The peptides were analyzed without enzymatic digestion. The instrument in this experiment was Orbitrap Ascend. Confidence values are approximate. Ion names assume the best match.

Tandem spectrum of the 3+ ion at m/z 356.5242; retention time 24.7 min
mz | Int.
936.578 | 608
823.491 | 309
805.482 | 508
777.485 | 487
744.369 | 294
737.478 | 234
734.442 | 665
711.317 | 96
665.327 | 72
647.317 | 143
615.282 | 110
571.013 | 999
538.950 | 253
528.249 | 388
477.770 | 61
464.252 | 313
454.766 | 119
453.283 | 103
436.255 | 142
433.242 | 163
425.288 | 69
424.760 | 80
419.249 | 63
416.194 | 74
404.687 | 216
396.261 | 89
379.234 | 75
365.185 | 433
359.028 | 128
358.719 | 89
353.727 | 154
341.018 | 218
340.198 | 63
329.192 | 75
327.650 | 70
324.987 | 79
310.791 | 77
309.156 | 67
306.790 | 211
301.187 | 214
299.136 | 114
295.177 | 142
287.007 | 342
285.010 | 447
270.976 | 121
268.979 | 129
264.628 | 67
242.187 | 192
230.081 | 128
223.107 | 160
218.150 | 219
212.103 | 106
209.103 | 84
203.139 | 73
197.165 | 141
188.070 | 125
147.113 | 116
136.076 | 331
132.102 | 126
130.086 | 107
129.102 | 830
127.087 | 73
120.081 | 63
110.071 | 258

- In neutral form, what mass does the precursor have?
  Neutral mass: 1066.551 Da; formula: (m/z − 1.00728) × 3.

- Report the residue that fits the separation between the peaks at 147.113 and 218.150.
  They sit 71.037 apart, and that matches alanine (A) (residue mass 71.037).

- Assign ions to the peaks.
  147.113,y1 +K
218.150,y2 +A
365.185,y3 +M(ox)
528.249,y4 +Y
264.628,y4^2
615.282,y5 +S
242.187,b2 +KL
396.261,b4 +PG
453.283,b5 +G
129.102,y1-H2O
130.086,y1-NH3
301.187,y3-CH4SO
464.252,y4-CH4SO
299.136,y5-H2O^2
327.650,y6-H2O^2
665.327,y7-CH4SO
711.317,y7-H2O
404.687,y8-H2O^2
379.234,b4-NH3
436.255,b5-NH3
425.288,a5
212.103,internal-PGG
136.076,Y immonium

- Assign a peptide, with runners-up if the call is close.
  KLPGGSYM(ox)AK (almost certain)

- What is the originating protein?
  HLA class II histocompatibility antigen, DR beta 5 chain (HLA-DRB5, Q30154), residues 5 to 14.